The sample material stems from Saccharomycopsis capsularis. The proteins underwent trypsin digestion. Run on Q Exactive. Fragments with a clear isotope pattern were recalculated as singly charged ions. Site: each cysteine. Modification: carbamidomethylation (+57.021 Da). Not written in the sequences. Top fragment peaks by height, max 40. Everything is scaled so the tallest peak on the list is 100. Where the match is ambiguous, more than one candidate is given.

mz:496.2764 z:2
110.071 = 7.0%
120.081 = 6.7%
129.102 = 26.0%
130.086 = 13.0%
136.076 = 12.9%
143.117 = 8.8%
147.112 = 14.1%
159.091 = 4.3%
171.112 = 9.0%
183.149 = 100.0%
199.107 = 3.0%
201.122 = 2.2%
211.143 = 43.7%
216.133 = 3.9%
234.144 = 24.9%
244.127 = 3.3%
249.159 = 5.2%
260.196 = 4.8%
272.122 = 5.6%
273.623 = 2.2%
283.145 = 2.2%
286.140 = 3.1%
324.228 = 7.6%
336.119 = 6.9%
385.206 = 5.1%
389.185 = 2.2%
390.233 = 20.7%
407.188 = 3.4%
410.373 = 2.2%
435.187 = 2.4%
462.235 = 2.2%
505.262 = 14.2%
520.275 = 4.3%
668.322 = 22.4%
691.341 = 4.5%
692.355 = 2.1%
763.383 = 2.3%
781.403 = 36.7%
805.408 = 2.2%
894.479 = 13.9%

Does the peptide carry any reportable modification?
The answer is no.

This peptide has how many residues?
9 residues.

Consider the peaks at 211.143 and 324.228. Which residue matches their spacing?
The two peaks differ by 113.085; this matches leucine or isoleucine (L/I), residue mass 113.084.

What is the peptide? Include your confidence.
PLLYDGVSK 0.99

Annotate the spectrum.
129.10 (y1-H2O), 130.09 (y1-NH3), 136.08 (imm Y), 147.11 (y1), 183.15 (a2), 211.14 (b2), 216.13 (y2-H2O), 234.14 (y2), 244.13 (y5-H2O²⁺), 272.12 (internal DGV), 324.23 (b3), 336.12 (internal YDG), 390.23 (y4), 435.19 (internal YDGV), 505.26 (y5), 668.32 (y6), 781.40 (y7)

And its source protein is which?
Cytochrome b-c1 complex subunit 2, mitochondrial (DASC09_023420, A0AAV5QKC1, Saccharomycopsis crataegensis), residues 154 to 162.

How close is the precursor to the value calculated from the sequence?
Expected m/z 496.2766; deviation -0.4 ppm.

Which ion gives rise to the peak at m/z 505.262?
The signal at m/z 505.262 corresponds to y5, namely the last 5 residues (DGVSK), charge 1+.